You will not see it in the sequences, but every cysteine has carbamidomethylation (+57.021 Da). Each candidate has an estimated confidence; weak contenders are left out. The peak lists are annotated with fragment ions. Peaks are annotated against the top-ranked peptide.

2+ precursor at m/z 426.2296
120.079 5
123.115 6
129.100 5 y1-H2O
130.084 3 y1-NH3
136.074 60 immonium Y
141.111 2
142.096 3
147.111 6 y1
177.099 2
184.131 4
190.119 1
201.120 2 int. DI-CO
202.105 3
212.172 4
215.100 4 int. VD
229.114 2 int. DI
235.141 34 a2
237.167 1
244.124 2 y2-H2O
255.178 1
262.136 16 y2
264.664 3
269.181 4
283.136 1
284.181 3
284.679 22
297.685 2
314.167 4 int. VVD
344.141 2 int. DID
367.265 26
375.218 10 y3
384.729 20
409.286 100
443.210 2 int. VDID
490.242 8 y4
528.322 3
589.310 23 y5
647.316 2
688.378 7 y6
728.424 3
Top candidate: YVVDIDK
Chance of being right: 0.99
Mods: none | Molecular formula: C39H62N8O13 | Monoisotopic mass: 850.4436 Da | Intensity explained: 46% | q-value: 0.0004 | Order not fixed by the main ion series: none

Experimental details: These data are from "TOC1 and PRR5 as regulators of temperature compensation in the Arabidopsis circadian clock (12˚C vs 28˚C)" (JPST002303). Sample: Arabidopsis thaliana. Peptides were produced with trypsin as the protease. Spectra were acquired by HCD fragmentation; the instrument was Orbitrap Exploris 480.